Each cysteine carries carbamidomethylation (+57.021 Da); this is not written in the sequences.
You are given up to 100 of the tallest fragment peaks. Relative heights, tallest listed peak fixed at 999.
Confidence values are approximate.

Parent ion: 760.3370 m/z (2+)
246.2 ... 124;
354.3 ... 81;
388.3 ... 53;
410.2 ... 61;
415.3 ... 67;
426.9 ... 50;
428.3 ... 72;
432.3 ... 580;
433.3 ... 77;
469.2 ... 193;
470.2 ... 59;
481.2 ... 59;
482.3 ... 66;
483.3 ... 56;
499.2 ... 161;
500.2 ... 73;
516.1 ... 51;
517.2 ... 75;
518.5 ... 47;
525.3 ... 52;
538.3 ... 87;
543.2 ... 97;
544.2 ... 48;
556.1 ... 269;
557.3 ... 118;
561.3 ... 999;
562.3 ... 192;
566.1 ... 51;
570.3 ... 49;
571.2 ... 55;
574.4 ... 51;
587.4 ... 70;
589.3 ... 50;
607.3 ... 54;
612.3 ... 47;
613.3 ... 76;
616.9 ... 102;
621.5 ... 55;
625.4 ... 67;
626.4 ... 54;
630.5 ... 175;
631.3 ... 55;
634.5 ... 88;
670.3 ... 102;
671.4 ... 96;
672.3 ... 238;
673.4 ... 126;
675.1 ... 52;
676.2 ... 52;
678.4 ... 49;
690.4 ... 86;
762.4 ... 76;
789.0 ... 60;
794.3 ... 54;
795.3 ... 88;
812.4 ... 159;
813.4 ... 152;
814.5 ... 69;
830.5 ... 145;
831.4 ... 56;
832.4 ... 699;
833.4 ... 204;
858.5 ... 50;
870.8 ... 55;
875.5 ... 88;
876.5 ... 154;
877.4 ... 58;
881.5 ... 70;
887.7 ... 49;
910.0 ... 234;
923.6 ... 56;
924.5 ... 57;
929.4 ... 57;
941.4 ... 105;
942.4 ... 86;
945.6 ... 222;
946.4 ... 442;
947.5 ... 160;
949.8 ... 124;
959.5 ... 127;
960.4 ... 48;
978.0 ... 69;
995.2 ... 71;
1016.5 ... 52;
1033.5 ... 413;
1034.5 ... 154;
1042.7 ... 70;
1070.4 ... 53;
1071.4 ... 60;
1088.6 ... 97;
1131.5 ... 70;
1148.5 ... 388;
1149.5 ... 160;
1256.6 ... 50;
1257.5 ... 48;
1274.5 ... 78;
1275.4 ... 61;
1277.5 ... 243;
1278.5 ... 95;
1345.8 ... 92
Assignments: 246.2 [y2]; 432.3 [y3]; 561.3 [y4]; 690.4 [y5]; 832.4 [y7]; 946.4 [y8]; 1033.5 [y9]; 1148.5 [y10]; 1277.5 [y11]; 574.4 [b5]; 830.5 [b8]; 959.5 [b9]; 1088.6 [b10]; 1274.5 [b11]; 415.3 [y3-17]; 543.2 [y4-18]; 672.3 [y5-18]; 929.4 [y8-17]; 1016.5 [y9-17]; 1131.5 [y10-17]; 354.3 [b3-18]; 469.2 [b4-18]; 670.3 [b6-18]; 812.4 [b8-18]; 941.4 [b9-18]; 1070.4 [b10-18]; 1071.4 [b10-17]; 1256.6 [b11-18]; 433.3 [y3 isotope]; 562.3 [y4 isotope]; 673.4 [y5-18 isotope]; 831.4 [b8 isotope]; 833.4 [y7 isotope]; 947.5 [y8 isotope]; 960.4 [b9 isotope]; 1034.5 [y9 isotope]; 1149.5 [y10 isotope]; 1275.4 [b11 isotope]; 1278.5 [y11 isotope]
What it could be: {"ELEDSNAAEEWAR": 0.99}
Formula: C63H94N18O26; Precursor mass error: +0.5 ppm; Share of listed intensity explained: 59%; Order not fixed by the main ion series: E1-L2, A12-R13

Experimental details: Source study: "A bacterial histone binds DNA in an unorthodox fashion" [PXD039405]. Conditions of this sample: organism: Bdellovibrio bacteriovorus; material: cells; extract: sucrose gradient top fraction (soluble cytosolic proteins); method: LTQ Orbitrap Velos, CID, 120 min stepped gradient. enzyme=trypsin. Fragmentation was carried out by CID. Fragment tolerance: 0.5 m/z.